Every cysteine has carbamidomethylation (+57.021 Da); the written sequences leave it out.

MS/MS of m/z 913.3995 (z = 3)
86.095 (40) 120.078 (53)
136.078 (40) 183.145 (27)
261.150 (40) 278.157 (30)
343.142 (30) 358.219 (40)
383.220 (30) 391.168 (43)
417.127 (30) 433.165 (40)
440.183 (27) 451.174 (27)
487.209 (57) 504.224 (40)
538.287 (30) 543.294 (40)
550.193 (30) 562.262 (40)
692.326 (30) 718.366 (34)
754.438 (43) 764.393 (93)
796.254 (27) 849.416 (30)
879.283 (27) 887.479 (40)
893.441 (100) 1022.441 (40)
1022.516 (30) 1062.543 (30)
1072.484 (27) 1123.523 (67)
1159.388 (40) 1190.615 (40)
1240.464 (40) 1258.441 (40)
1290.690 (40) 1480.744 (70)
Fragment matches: 764.39 y6; 893.44 y7; 1123.52 y9; 562.26 y9^2; 1480.74 y12; 796.25 b8; 1159.39 b11; 487.21 y4-NH3; 879.28 b9-H2O; 1240.46 b12-H2O; 86.10 imm. L/I; 120.08 imm. F
Suggested sequence: GGDCDGFSTFDVPIFTEEFLDQNK (probable, 90%)
Mass error: -3.2 ppm; Bond coverage: 6 of 23; Protein: SWI/SNF-related matrix-associated actin-dependent regulator of chromatin subfamily E member 1-related (HMG20B, Q9P0W2); Stretches of unproven order: G1-S8, T9-D11, P13-F15, T16-E17, F19-K24

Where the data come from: Biological source: Homo sapiens. Proteolytic enzyme: trypsin. The peptides were measured on TripleTOF 5600.